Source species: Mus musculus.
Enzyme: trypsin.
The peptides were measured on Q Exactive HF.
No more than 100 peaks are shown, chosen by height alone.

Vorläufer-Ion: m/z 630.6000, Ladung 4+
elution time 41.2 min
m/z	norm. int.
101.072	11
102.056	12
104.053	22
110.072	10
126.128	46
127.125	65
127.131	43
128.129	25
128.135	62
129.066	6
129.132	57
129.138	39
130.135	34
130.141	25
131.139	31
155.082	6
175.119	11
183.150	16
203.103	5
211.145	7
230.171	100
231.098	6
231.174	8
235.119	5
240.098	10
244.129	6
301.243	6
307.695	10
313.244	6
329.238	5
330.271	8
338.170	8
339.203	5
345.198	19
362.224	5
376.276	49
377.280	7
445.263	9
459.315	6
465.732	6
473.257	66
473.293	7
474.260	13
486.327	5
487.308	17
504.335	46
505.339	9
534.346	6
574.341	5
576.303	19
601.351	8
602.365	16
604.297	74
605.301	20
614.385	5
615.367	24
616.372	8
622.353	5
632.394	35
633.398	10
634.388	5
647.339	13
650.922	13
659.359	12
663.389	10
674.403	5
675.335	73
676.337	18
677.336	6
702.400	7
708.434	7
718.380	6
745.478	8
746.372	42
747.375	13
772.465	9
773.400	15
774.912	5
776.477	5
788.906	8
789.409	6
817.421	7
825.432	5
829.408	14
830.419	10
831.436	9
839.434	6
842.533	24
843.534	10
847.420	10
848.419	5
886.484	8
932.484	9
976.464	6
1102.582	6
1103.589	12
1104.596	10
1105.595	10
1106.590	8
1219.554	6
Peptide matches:
1. [TMT6plex]-DQMAATEQDK[TMT6plex]TPLQQK[TMT6plex] (very strong, 99%)
PTMs: a TMT 6/10/11-plex tag on the N-terminus, a TMT 6/10/11-plex tag on K10 and a TMT 6/10/11-plex tag on K16
Formula: C99[13C]12H186N25[15N]3O35S
Calculated monoisotopic mass: 2518.3670 Da
Matched intensity: 83%
Backbone bonds with an ion: 15 of 15
Protein match: Sarcoplasmic/endoplasmic reticulum calcium ATPase 1 (Atp2a1, Q8R429)
Location: 237-252
Taxon: Mus musculus
Measured neutral mass: 2518.371 Da
Order not shown by the fragments: none
Peak annotations: 376.28 is y1 | 504.34 is y2 | 632.39 is y3 | 745.48 is y4 | 842.53 is y5 | 650.92 is y7^2+ | 708.43 is y8^2+ | 772.47 is y9^2+ | 345.20 is b1 | 473.26 is b2 | 604.30 is b3 | 675.34 is b4 | 746.37 is b5 | 847.42 is b6 | 976.46 is b7 | 1219.55 is b9 | 788.91 is b10^2+ | 839.43 is b11^2+ | 486.33 is y2-H2O | 487.31 is y2-NH3 | 614.39 is y3-H2O | 615.37 is y3-NH3 | 829.41 is b6-H2O | 445.26 is a2 | 576.30 is a3 | 647.34 is a4 | 718.38 is a5 | 183.15 is int PL-CO | 203.10 is int TE-CO | 211.15 is int PL | 231.10 is int TE | 244.13 is int AAT | 339.20 is int PLQ | 459.32 is int K[TMT6plex]T | 473.29 is int DK[TMT6plex] | 574.34 is int DK[TMT6plex]T | 601.35 is int QDK[TMT6plex] | 702.40 is int QDK[TMT6plex]T | 101.07 is immonium Q | 102.06 is immonium E | 104.05 is immonium M | 230.17 is tag ion | 126.13 is reporter ion | 127.13 is reporter ion | 127.13 is reporter ion | 128.13 is reporter ion | 128.14 is reporter ion | 129.13 is reporter ion | 129.14 is reporter ion | 130.14 is reporter ion | 130.14 is reporter ion | 131.14 is reporter ion | 231.17 is tag ion isotope | 377.28 is y1 isotope | 474.26 is b2 isotope | 505.34 is y2 isotope | 605.30 is b3 isotope | 616.37 is y3-NH3 isotope | 633.40 is y3 isotope | 676.34 is b4 isotope | 677.34 is b4 2nd isotope | 747.38 is b5 isotope | 789.41 is b10^2+ isotope | 843.53 is y5 isotope | 848.42 is b6 isotope
Probable second peptide in the scan: [TMT6plex]-VTNDNLLSR [z=2] - 175.12 is y1 | 602.37 is y5 | 659.36 is b4 | 773.40 is b5 | 831.44 is y7 | 886.48 is b6 | 932.48 is y8